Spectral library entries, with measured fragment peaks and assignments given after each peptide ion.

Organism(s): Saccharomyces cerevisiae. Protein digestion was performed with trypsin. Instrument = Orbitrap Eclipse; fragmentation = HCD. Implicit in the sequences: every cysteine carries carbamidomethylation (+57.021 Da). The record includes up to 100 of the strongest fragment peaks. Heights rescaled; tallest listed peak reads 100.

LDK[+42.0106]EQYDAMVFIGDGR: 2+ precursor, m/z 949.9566
158.093 <7> [y1-NH3]; 170.380 <6>;
171.113 <7> [internal-IG]; 173.240 <6>;
175.119 <43> [y1]; 181.559 <20>;
181.569 <63>; 184.596 <7>;
185.092 <11>; 211.976 <8>;
225.806 <7>; 232.141 <100> [y2];
240.100 <8>; 241.232 <7>;
242.151 <17>; 254.149 <8>;
268.166 <8>; 272.161 <13> [internal-K[+42.0106]E-CO];
286.141 <26> [internal-DK[+42.0106]]; 294.182 <9>;
294.953 <49>; 300.156 <27> [internal-K[+42.0106]E];
347.168 <9> [y3]; 367.236 <10>;
372.192 <11>; 381.214 <11> [b3-H2O];
381.748 <7>; 399.225 <73> [b3];
404.190 <66> [y4]; 407.229 <10>;
409.751 <8>; 415.183 <25> [internal-DK[+42.0106]E];
428.213 <18> [internal-K[+42.0106]EQ]; 438.312 <8>;
456.244 <8>; 504.356 <9>;
510.257 <13> [b4-H2O]; 517.274 <30> [y5];
528.266 <26> [b4]; 529.279 <9>;
543.243 <9> [internal-DK[+42.0106]EQ]; 628.341 <63>;
647.315 <10> [y6-NH3]; 649.268 <8>;
664.343 <70> [y6]; 684.371 <8>;
687.452 <9>; 763.409 <41> [y7];
765.427 <11>; 798.448 <19>;
802.376 <10>; 805.415 <8>;
835.263 <7>; 853.444 <15>;
853.942 <21>; 894.449 <28> [y8];
897.457 <10>; 904.450 <12>;
957.960 <35>; 965.488 <58> [y9];
993.477 <48>; 1050.023 <30>;
1080.514 <76> [y10]; 1080.596 <9>;
1106.556 <20>; 1150.079 <33>;
1179.604 <10>; 1207.642 <14>;
1215.573 <12>; 1243.579 <80> [y11];
1266.643 <12>; 1267.124 <24>;
1270.687 <11>; 1285.622 <15>;
1354.628 <12>; 1355.615 <21>;
1371.642 <44> [y12]; 1372.640 <55> [y12 isotope];
1413.715 <13>; 1482.684 <11> [y13-H2O];
1500.683 <37> [y13]; 1592.824 <9>;
1657.802 <15>; 1706.867 <21>;
1729.302 <10>
How sure: probable, 95%
Lower-ranked matches: [+42.0106]-LDKEQYDAMVFIGDGR (outside chance, 5%)

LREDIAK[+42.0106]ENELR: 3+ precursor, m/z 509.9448
136.076 <6>; 143.118 <3> [Imm-K(ac)];
157.097 <5>; 157.134 <3>;
158.093 <2> [y1-NH3]; 171.077 <3>;
171.113 <3>; 174.161 <2>;
175.120 <29> [y1]; 181.558 <3>;
181.569 <15>; 183.113 <3>;
183.150 <4>; 189.088 <12>;
199.108 <3>; 199.181 <4>;
201.124 <8>; 205.101 <4>;
217.083 <8>; 217.138 <3>;
226.083 <3>; 231.098 <9>;
233.096 <4>; 242.151 <9> [internal-AK[+42.0106]];
253.167 <4> [b2-NH3]; 257.635 <7> [b4 2+];
262.152 <3>; 271.177 <3> [y2-NH3];
272.161 <3> [internal-K[+42.0106]E-CO]; 282.146 <5> [internal-K[+42.0106]E-H2O];
284.198 <4>; 288.204 <26> [y2];
297.121 <3>; 300.157 <4> [internal-K[+42.0106]E];
300.180 <8>; 334.108 <3>;
347.205 <3>; 384.231 <9>;
397.712 <3>; 399.236 <7> [b3];
405.687 <3>; 415.723 <7> [y6 2+];
416.570 <3>; 417.246 <11> [y3];
428.691 <6>; 430.257 <3>;
446.219 <3>; 460.289 <6>;
489.299 <20>; 492.289 <5>;
496.995 <4>; 497.237 <4> [b4-NH3];
501.754 <3>; 507.976 <6>;
514.263 <73> [b4]; 522.975 <4>;
531.290 <56> [y4]; 544.815 <3>;
573.312 <3>; 582.331 <8>;
585.302 <3>; 602.364 <3>;
603.366 <7>; 604.369 <11>;
616.343 <3>; 623.851 <7>;
627.347 <38> [b5]; 630.395 <8>;
642.322 <16> [y5-H2O]; 643.312 <11> [y5-NH3];
655.849 <6>; 660.332 <82> [y5];
670.391 <8> [a6]; 671.302 <5>;
687.379 <6>; 697.394 <2>;
698.385 <35> [b6]; 701.395 <6>;
715.411 <100>; 718.455 <4>;
736.375 <12>; 755.405 <4>;
767.454 <9>; 771.455 <3>;
773.460 <2>; 775.361 <3>;
776.348 <2>; 786.449 <6>;
787.485 <3>; 788.490 <7>;
789.486 <11>; 794.414 <3>;
802.443 <5>; 813.415 <4> [y6-NH3];
830.438 <37> [y6]; 840.496 <5> [a7];
868.489 <14> [b7]; 901.474 <9> [y7];
977.589 <8>; 997.534 <4> [b8]
How sure: secure, 99%

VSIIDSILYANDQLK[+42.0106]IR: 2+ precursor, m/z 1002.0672
169.098 <16> [b2-H2O]; 171.113 <8>;
175.119 <18> [y1]; 181.559 <38>;
181.570 <100>; 201.124 <17>;
212.103 <16>; 214.156 <10>;
228.135 <8>; 229.119 <10>;
230.114 <14>; 242.151 <23>;
253.094 <12>; 254.151 <9>;
270.182 <12>; 272.172 <17>;
282.146 <16>; 282.182 <19> [b3-H2O];
284.198 <21>; 286.141 <8>;
294.146 <9>; 294.953 <82>;
298.141 <8>; 299.172 <13>;
311.173 <16>; 312.156 <17>;
313.188 <25>; 316.166 <29>;
329.184 <13>; 330.214 <10>;
341.219 <13>; 343.200 <16>;
353.182 <10>; 353.219 <14>;
370.209 <21>; 371.231 <10>;
382.209 <10>; 383.193 <26>;
400.219 <13>; 409.231 <10>;
414.235 <11>; 415.236 <12>;
429.236 <11>; 440.289 <9>;
441.247 <16>; 442.268 <12>;
472.241 <9>; 481.278 <9>;
482.260 <10>; 498.268 <8>;
499.287 <8>; 513.308 <12>;
522.268 <19>; 538.297 <8>;
539.287 <13>; 573.301 <8> [y9-NH3 2+];
582.304 <13>; 582.807 <17>;
593.306 <15>; 597.329 <11> [b6-H2O];
637.367 <12>; 638.357 <11> [y10 2+];
639.851 <8>; 655.381 <13>;
666.333 <19>; 683.410 <11>;
686.335 <8>; 699.451 <20> [y5];
711.415 <9>; 722.347 <16>;
742.414 <13>; 747.862 <13>;
751.443 <10>; 781.359 <13>;
822.412 <10>; 928.520 <17> [y7];
975.490 <8>; 993.504 <25>;
999.557 <30> [y8]; 1006.511 <9>;
1010.526 <45>; 1038.501 <20>;
1039.502 <21>; 1106.644 <8>;
1162.622 <60> [y9]; 1265.629 <13>;
1267.636 <14>; 1275.708 <56> [y10];
1388.786 <11> [y11]; 1392.776 <8>;
1475.828 <15> [y12]; 1493.718 <42>;
1494.721 <68>; 1590.847 <17> [y13];
1594.762 <8>; 1595.763 <18>;
1596.769 <28>; 1693.840 <9>;
1694.843 <10>; 1841.902 <10>
How sure: secure, 99%